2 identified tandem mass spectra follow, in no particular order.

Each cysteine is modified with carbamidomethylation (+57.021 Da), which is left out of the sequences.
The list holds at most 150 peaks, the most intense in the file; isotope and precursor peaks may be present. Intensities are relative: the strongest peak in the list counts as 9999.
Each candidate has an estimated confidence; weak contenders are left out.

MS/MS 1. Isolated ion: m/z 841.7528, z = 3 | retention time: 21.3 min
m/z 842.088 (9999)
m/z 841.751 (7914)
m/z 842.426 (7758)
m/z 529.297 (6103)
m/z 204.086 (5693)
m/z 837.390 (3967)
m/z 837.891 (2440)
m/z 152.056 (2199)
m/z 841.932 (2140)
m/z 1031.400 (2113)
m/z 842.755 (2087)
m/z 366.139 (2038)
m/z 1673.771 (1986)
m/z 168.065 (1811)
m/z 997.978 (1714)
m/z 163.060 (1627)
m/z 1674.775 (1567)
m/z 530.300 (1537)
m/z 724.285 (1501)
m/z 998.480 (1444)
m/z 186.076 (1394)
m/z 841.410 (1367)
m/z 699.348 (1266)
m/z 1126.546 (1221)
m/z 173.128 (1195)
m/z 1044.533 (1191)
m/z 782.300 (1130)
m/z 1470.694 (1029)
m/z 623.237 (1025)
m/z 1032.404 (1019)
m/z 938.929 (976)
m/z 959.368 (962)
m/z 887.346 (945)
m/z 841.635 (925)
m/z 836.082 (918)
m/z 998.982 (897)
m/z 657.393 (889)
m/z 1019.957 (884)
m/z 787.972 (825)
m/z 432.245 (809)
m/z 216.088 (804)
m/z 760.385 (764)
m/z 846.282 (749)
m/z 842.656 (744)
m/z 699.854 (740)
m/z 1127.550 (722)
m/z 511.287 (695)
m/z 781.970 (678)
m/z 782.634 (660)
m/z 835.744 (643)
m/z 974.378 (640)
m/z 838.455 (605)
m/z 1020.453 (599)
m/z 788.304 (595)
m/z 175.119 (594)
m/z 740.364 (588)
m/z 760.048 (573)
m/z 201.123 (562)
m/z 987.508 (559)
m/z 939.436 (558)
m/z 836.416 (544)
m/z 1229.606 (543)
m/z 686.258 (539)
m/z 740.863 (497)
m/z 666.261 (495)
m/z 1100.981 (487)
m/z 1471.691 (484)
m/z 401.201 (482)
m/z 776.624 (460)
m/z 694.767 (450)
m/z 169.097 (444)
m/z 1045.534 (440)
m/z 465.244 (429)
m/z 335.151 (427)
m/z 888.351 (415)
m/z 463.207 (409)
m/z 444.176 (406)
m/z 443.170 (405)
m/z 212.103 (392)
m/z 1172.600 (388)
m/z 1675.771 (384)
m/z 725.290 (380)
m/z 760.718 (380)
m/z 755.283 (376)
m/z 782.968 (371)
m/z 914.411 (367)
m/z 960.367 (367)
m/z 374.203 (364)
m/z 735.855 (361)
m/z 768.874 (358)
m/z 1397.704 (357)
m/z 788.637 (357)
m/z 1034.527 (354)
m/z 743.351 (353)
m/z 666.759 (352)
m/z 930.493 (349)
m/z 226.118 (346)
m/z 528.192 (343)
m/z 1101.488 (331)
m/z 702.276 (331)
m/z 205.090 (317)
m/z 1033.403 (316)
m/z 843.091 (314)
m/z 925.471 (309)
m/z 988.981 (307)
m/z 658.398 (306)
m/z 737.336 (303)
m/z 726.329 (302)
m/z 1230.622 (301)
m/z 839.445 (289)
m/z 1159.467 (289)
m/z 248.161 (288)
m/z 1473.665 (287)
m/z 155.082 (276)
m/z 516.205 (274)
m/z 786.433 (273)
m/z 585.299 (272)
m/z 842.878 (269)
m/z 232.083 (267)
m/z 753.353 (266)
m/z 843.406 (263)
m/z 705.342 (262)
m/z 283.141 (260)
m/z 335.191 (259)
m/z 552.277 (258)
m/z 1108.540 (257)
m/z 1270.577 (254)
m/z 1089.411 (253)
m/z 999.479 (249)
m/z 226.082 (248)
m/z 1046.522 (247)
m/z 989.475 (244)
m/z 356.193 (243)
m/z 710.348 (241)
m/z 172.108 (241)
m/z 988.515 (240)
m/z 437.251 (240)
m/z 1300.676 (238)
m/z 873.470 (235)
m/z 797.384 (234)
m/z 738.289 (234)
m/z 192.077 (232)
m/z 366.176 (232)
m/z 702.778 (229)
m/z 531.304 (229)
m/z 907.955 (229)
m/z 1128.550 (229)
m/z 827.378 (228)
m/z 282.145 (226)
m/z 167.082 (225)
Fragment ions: 248.161 = y2, 335.191 = y3, 432.245 = y4, 529.297 = y5, 786.433 = y8, 873.470 = y9, 930.493 = y10, 987.508 = y11, 1044.533 = y12, 1172.600 = y14, 1229.606 = y15, 1397.704 = y17, 699.348 = y17^2+, 843.406 = y21^2+, 374.203 = b4, 585.299 = b7, 925.471 = b11, 1126.546 = b14, 740.364 = b19^2+, 768.874 = b20^2+, 797.384 = b21^2+, 997.978 = b26^2+, 511.287 = y5-H2O, 356.193 = b4-H2O, 1108.540 = b14-H2O, 988.981 = b26-H2O^2+, 835.744 = prec-H2O^3+, 841.751 = prec^3+, 212.103 = int PGG, 226.118 = int PAG, 282.145 = int PPS, 283.141 = int PAGG, 366.176 = int PGGPG, 465.244 = int PGGPGV, 530.300 = y5 M+1, 531.304 = y5 M+2, 699.854 = y17^2+ M+1, 740.863 = b19^2+ M+1, 836.082 = prec-H2O^3+ M+1, 836.416 = prec-H2O^3+ M+2, 842.088 = prec^3+ M+1, 842.426 = prec^3+ M+2, 842.755 = prec^3+ M+3, 988.515 = y11 M+1, 989.475 = b26-H2O^2+ M+1, 998.480 = b26^2+ M+1, 998.982 = b26^2+ M+2, 999.479 = b26^2+ M+3, 1045.534 = y12 M+1, 1127.550 = b14 M+1, 1128.550 = b14 M+2
Leading candidate: KTGSPGGPGVSGGSPAGGAGGGSSGLPPSTK (prob. 0.99)

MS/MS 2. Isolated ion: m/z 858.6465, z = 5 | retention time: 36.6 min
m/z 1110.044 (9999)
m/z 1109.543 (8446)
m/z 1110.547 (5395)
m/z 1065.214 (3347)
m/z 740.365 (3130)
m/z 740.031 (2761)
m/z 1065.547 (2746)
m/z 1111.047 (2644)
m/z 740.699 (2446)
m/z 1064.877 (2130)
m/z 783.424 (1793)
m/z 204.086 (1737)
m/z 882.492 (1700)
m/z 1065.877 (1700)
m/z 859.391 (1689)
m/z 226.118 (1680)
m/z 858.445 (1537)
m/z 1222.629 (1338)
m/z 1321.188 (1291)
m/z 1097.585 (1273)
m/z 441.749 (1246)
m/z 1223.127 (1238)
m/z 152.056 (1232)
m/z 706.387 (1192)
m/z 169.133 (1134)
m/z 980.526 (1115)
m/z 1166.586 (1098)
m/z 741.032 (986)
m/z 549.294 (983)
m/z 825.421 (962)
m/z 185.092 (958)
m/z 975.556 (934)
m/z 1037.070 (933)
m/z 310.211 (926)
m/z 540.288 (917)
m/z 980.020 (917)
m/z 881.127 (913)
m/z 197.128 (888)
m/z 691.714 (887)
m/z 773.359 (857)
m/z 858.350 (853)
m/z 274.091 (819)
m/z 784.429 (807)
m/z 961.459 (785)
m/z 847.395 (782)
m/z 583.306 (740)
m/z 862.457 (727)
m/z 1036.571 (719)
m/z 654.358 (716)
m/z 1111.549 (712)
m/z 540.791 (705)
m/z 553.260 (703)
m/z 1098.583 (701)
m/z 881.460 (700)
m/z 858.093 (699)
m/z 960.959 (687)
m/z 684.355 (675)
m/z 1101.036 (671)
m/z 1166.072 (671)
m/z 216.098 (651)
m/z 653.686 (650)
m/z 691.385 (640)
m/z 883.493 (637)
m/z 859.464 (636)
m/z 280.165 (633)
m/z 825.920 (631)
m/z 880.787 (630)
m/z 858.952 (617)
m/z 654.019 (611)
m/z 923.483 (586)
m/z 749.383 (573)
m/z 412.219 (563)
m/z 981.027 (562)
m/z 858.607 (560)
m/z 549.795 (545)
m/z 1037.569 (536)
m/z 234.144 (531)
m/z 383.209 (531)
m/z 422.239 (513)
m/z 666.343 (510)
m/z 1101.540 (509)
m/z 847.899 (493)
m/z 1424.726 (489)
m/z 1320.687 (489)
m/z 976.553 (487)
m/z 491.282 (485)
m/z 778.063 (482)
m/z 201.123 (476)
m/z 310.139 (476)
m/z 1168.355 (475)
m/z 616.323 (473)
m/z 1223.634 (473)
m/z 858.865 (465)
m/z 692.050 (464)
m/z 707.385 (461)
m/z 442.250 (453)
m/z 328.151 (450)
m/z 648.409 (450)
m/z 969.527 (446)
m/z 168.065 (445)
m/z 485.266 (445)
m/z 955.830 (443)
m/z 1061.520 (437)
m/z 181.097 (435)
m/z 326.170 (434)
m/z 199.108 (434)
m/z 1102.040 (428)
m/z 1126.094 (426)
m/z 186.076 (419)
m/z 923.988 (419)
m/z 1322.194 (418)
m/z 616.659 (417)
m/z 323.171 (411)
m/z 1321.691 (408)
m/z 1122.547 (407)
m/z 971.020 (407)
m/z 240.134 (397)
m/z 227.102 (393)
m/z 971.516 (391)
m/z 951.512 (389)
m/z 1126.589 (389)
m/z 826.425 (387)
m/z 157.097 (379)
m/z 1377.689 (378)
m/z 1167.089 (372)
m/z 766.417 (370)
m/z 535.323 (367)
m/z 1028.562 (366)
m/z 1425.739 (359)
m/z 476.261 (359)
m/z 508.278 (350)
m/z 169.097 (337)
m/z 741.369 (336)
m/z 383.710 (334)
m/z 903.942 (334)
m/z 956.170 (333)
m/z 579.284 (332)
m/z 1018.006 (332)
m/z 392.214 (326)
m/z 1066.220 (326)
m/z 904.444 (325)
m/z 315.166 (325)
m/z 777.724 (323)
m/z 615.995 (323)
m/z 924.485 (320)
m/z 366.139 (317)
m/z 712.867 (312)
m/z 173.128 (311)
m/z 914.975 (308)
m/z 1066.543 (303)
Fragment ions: 234.144 = y2, 491.282 = y5, 862.457 = y8, 1377.689 = y13, 847.395 = y16^2+, 903.942 = y17^2+, 960.959 = y18^2+, 1109.543 = y21^2+, 740.031 = y21^3+, 777.724 = y22^3+, 1222.629 = y23^2+, 1320.687 = y25^2+, 880.787 = y25^3+, 955.830 = y27^3+, 1064.877 = y30^3+, 583.306 = b5, 684.355 = b6, 783.424 = b7, 392.214 = b7^2+, 882.492 = b8, 441.749 = b8^2+, 969.527 = b9, 485.266 = b9^2+, 1097.585 = b10, 549.294 = b10^2+, 1424.726 = b13, 712.867 = b13^2+, 825.421 = b15^2+, 923.483 = b17^2+, 980.020 = b18^2+, 1036.571 = b19^2+, 1101.036 = y21-NH3^2+, 240.134 = b2-H2O, 169.097 = b3-H2O^2+, 666.343 = b6-H2O, 383.209 = b7-H2O^2+, 951.512 = b9-H2O, 476.261 = b9-H2O^2+, 540.288 = b10-H2O^2+, 914.975 = b17-NH3^2+, 971.020 = b18-H2O^2+, 157.097 = int PS-CO, 169.133 = int PV-CO, 173.128 = int VT-CO, 181.097 = int PT-H2O, 185.092 = int PS, 197.128 = int PV, 199.108 = int PT, 201.123 = int VT, 216.098 = int SQ, 226.118 = int QP, 227.102 = int EP, 310.139 = int PTE-H2O, 310.211 = int PVL, 315.166 = int VSQ, 323.171 = int PQP, 326.170 = int PEV, 328.151 = int PTE, 412.219 = int VSQP, 422.239 = int PQPV, 535.323 = int PQPVL, 553.260 = int PTEPQ, 648.409 = int PQPVLI, 383.710 = b7-H2O^2+ M+1, 442.250 = b8^2+ M+1, 540.791 = b10-H2O^2+ M+1, 549.795 = b10^2+ M+1, 740.365 = y21^3+ M+1, 740.699 = y21^3+ M+2, 741.032 = y21^3+ M+3, 778.063 = y22^3+ M+1, 784.429 = b7 M+1, 825.920 = b15^2+ M+1, 826.425 = b15^2+ M+2, 847.899 = y16^2+ M+1, 881.127 = y25^3+ M+1, 881.460 = y25^3+ M+2, 883.493 = b8 M+1, 904.444 = y17^2+ M+1, 923.988 = b17^2+ M+1, 924.485 = b17^2+ M+2, 956.170 = y27^3+ M+1, 961.459 = y18^2+ M+1, 971.516 = b18-H2O^2+ M+1, 980.526 = b18^2+ M+1, 981.027 = b18^2+ M+2, 1037.070 = b19^2+ M+1, 1037.569 = b19^2+ M+2, 1065.214 = y30^3+ M+1, 1065.547 = y30^3+ M+2, 1065.877 = y30^3+ M+3, 1098.583 = b10 M+1, 1101.540 = y21-NH3^2+ M+1, 1102.040 = y21-NH3^2+ M+2, 1110.044 = y21^2+ M+1, 1110.547 = y21^2+ M+2, 1111.047 = y21^2+ M+3, 1223.127 = y23^2+ M+1, 1223.634 = y23^2+ M+2, 1321.188 = y25^2+ M+1, 1321.691 = y25^2+ M+2, 1322.194 = y25^2+ M+3, 1425.739 = b13 M+1
Leading candidate: KEPEVTVVSQPTEPQPVLIPSININSDSGENKEEIGSLSK (prob. 0.90)

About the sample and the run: Digestion was done with trypsin. These are HCD spectra.